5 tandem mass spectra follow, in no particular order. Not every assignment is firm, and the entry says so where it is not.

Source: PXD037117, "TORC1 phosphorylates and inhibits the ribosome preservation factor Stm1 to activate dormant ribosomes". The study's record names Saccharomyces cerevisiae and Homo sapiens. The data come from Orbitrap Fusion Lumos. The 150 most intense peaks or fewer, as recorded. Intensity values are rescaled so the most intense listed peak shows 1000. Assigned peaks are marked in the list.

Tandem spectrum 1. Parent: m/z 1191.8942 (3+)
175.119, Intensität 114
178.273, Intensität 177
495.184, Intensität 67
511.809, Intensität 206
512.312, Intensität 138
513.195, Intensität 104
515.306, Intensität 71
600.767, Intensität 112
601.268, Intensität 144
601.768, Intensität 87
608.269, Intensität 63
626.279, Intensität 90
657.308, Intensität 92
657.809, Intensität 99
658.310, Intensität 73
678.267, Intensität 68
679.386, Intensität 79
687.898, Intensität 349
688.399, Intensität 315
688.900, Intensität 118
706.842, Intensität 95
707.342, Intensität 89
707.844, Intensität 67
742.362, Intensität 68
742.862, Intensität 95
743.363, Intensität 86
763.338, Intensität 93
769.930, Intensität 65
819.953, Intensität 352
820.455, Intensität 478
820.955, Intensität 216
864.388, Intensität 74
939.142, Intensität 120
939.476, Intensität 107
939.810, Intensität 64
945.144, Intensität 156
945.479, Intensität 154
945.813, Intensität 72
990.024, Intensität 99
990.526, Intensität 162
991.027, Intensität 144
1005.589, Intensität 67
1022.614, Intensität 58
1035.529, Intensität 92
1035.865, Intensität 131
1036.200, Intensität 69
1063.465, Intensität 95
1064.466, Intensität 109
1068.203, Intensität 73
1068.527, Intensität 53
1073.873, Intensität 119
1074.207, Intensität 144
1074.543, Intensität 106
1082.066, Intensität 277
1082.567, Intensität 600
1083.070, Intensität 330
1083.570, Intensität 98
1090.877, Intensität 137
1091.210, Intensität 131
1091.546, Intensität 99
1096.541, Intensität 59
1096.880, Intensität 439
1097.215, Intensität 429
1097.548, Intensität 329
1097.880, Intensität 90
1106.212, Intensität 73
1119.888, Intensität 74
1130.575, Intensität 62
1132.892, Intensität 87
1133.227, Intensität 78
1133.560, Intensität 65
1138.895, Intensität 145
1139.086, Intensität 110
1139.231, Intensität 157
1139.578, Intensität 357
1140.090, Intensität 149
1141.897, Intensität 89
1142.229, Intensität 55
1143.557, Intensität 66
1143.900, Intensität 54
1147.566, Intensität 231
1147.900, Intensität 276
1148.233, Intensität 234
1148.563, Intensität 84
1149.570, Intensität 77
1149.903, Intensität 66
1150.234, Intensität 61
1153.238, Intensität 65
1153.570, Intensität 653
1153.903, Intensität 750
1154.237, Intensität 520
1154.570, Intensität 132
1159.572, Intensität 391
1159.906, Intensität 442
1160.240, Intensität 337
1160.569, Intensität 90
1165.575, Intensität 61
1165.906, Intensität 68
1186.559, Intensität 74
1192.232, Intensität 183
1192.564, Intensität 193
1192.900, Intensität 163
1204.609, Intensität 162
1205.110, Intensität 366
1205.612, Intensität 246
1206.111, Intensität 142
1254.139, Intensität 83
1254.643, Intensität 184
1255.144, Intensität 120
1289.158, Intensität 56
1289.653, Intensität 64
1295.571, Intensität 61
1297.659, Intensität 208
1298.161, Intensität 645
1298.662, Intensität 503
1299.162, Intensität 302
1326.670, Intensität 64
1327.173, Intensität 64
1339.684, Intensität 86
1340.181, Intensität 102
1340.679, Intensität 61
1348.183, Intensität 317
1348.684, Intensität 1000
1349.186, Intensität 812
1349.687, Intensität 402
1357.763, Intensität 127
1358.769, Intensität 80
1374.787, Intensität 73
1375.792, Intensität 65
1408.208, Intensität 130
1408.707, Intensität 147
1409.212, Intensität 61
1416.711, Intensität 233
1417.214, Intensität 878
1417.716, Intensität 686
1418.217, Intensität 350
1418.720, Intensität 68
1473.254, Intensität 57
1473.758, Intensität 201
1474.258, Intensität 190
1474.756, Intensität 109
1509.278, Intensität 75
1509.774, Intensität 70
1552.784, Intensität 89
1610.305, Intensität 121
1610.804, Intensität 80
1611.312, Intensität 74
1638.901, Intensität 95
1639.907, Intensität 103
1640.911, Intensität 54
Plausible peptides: no confident match

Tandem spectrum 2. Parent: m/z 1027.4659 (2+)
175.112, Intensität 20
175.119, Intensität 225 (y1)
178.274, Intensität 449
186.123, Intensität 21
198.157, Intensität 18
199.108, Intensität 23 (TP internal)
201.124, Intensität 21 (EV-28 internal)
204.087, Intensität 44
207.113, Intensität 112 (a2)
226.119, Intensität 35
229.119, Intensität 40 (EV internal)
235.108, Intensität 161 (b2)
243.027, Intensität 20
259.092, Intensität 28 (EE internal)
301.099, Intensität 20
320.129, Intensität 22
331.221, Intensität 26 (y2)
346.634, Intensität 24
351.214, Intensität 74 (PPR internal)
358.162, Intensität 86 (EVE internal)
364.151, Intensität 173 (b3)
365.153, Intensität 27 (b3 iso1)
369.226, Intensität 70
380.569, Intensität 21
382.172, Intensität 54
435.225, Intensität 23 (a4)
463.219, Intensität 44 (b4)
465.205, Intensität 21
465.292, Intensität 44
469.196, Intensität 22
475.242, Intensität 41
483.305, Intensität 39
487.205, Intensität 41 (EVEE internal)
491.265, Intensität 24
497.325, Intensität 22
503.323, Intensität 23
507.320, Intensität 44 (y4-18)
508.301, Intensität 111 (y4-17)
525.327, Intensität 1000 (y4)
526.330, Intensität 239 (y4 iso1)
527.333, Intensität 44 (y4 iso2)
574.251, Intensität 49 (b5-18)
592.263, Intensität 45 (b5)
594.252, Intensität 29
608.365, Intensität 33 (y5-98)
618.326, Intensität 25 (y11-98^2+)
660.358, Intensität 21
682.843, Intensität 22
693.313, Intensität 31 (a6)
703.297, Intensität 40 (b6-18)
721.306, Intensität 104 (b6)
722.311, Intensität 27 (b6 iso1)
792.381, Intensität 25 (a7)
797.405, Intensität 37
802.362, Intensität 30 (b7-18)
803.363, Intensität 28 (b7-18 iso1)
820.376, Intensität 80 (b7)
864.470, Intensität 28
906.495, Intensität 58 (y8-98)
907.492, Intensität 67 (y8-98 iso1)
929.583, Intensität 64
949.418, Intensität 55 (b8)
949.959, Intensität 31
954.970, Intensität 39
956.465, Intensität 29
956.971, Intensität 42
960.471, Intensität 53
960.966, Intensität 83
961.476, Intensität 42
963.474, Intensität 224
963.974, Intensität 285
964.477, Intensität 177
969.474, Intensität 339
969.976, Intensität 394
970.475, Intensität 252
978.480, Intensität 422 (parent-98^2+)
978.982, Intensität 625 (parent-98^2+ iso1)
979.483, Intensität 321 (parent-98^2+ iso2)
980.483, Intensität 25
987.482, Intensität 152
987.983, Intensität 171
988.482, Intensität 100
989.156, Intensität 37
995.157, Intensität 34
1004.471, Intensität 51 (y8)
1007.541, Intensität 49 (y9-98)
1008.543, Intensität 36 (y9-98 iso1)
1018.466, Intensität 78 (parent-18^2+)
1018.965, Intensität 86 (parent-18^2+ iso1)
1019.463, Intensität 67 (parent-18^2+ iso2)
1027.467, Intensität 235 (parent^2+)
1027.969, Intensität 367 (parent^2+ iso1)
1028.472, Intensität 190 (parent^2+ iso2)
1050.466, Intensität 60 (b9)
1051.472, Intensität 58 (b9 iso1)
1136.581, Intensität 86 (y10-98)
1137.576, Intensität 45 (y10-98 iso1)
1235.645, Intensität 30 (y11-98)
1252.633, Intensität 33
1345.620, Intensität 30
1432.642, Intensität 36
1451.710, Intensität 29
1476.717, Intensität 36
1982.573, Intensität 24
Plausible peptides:
1. SFEVEEVETPNST[Phospho]PPRR (prob. 0.90)
2. SFEVEEVETPNS[Phospho]TPPRR (prob. 0.10)

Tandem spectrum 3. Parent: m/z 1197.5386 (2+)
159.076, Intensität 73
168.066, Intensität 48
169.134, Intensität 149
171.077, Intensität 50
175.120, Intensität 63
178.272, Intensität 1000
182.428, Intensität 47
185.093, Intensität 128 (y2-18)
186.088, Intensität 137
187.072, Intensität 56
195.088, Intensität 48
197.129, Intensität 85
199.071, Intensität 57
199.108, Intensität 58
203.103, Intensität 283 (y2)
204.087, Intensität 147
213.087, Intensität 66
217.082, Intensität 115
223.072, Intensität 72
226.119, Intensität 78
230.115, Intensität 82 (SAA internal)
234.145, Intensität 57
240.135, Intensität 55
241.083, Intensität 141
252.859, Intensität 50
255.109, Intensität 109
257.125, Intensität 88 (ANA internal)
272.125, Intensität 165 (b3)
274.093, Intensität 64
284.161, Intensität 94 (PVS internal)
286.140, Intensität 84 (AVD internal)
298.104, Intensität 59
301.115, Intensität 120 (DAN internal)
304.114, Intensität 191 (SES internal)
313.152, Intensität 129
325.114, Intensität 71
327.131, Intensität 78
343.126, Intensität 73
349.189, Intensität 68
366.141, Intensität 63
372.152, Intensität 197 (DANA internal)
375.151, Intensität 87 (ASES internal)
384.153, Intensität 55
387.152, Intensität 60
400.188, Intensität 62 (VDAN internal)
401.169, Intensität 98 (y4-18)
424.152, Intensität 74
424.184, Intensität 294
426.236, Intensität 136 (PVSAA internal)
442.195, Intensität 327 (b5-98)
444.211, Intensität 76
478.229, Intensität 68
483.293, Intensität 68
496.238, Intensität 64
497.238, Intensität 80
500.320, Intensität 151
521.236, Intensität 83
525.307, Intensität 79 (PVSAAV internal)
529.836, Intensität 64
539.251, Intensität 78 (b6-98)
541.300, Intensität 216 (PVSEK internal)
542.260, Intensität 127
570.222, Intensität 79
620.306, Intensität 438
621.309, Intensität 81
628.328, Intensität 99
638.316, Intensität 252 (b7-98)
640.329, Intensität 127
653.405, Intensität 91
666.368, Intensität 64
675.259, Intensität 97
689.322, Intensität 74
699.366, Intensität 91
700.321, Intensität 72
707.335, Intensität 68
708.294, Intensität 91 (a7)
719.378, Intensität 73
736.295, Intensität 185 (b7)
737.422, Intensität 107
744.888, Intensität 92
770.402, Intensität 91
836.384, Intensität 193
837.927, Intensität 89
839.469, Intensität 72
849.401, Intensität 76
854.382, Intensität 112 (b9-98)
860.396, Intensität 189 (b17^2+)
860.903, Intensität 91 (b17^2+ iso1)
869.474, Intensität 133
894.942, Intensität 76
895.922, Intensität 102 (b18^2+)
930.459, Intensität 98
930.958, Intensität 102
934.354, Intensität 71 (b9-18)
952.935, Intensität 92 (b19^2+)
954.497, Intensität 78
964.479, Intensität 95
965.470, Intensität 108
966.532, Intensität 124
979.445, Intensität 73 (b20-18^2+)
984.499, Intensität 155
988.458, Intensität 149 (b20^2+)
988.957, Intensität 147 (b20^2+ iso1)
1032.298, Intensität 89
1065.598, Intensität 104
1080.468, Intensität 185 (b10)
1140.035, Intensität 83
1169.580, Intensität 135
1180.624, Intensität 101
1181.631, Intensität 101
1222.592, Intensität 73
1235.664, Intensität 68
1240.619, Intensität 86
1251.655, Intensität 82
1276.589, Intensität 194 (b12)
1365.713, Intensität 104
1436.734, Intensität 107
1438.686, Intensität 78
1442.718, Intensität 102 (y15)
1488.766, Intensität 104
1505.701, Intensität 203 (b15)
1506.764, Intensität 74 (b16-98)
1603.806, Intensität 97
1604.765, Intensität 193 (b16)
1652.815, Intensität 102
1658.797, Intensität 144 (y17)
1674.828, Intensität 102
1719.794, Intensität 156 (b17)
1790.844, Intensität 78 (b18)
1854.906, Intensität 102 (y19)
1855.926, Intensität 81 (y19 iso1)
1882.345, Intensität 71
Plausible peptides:
1. VGDST[Phospho]PVSEKPVSAAVDANASESP (prob. 0.55)
2. VGDS[Phospho]TPVSEKPVSAAVDANASESP (prob. 0.45)

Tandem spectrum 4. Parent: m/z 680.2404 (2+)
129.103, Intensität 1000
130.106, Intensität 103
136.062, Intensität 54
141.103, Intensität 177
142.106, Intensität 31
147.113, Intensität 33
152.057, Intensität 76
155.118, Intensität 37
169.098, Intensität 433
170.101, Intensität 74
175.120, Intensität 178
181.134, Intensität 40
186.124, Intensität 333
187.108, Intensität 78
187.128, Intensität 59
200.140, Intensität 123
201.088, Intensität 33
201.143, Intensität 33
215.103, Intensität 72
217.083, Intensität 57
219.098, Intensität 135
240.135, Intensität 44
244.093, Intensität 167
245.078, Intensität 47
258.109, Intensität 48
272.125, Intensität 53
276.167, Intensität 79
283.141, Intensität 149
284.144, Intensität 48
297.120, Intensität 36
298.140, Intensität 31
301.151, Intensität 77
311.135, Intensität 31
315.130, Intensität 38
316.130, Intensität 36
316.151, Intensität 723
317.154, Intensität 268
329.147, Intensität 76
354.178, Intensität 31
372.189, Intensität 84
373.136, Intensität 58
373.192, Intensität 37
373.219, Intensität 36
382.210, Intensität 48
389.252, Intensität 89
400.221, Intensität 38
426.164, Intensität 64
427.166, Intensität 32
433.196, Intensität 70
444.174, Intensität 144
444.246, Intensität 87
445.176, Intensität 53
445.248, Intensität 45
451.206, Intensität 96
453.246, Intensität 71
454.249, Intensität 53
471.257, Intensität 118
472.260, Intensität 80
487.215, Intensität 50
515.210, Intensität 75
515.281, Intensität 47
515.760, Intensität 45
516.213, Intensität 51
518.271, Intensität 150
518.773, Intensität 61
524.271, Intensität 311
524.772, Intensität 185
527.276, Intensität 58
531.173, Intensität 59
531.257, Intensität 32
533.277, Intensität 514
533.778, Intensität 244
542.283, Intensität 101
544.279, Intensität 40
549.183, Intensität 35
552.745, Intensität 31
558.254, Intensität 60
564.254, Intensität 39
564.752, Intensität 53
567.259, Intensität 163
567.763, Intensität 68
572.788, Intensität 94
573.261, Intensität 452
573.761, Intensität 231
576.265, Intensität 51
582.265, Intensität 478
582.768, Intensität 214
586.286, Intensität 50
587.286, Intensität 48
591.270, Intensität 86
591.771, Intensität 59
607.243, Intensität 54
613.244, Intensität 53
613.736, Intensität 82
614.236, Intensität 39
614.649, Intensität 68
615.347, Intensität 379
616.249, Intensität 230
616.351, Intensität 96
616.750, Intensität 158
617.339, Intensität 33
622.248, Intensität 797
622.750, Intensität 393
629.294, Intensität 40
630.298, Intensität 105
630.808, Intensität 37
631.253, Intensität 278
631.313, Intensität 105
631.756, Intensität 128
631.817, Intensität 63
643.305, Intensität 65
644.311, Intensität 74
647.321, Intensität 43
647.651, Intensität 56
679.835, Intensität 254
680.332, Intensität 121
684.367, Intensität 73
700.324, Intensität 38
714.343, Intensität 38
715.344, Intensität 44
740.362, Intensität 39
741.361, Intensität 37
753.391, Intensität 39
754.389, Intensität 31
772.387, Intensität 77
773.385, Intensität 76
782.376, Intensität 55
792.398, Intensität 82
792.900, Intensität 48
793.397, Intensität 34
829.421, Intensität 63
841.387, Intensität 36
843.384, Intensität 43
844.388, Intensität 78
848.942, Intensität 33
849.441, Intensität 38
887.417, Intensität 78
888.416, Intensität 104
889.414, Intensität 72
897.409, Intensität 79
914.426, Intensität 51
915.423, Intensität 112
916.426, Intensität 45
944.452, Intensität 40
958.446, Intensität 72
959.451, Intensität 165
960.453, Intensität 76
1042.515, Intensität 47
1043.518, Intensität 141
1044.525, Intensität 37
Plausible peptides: no peptide assigned

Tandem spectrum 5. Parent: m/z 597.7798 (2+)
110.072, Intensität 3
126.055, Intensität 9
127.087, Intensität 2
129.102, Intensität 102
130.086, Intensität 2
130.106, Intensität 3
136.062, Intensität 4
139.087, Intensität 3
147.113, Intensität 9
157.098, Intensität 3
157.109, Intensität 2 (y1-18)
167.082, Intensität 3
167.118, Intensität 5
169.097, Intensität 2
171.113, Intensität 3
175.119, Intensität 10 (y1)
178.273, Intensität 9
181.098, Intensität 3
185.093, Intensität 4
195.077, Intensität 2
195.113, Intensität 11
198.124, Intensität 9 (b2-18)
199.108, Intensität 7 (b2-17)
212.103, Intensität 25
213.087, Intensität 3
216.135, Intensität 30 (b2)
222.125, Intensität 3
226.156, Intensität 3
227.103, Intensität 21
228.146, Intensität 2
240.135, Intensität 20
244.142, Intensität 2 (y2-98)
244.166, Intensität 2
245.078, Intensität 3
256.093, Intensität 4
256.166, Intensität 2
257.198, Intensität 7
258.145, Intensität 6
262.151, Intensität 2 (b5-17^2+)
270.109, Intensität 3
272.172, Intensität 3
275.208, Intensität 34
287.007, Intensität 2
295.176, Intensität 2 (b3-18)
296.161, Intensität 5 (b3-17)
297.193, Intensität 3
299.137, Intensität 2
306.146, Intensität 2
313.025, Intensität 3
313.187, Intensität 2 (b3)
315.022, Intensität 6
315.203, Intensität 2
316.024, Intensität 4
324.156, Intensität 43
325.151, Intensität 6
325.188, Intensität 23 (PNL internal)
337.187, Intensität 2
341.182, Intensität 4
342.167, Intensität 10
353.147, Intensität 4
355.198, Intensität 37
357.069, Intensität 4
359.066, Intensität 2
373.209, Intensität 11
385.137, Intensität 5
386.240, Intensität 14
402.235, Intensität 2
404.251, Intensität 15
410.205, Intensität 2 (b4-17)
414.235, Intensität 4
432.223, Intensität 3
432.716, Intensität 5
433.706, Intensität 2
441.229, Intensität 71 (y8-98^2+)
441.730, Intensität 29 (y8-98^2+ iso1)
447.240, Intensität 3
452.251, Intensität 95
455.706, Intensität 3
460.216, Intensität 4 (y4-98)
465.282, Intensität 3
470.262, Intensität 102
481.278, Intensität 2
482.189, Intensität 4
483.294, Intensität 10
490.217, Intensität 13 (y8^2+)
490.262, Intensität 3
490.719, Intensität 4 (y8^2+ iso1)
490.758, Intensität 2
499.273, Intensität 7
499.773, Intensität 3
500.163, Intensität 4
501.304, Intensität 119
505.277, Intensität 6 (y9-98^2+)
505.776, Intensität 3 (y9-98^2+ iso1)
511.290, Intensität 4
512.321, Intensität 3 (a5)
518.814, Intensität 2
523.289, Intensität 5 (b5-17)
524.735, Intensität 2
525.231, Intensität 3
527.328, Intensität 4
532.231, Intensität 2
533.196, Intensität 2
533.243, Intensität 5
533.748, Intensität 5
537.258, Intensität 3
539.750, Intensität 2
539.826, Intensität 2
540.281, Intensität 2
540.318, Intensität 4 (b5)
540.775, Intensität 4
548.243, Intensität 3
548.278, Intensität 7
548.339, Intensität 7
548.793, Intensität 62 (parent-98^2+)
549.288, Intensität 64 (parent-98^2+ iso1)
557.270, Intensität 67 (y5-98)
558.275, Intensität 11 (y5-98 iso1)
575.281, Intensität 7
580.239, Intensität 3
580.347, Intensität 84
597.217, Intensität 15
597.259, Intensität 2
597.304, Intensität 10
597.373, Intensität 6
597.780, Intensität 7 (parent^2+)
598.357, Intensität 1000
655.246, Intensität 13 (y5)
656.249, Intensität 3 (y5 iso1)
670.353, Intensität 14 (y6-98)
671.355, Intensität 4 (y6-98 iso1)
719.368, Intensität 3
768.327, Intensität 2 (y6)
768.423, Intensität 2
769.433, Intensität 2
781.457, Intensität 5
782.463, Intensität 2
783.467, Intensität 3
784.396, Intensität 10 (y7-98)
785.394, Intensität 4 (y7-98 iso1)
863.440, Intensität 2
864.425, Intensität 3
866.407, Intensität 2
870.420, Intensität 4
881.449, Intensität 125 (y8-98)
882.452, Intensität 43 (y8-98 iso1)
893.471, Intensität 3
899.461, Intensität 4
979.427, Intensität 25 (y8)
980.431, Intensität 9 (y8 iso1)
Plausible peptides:
1. SKPNLPSES[Phospho]R (prob. 0.65)
2. SKPNLPS[Phospho]ESR (prob. 0.35)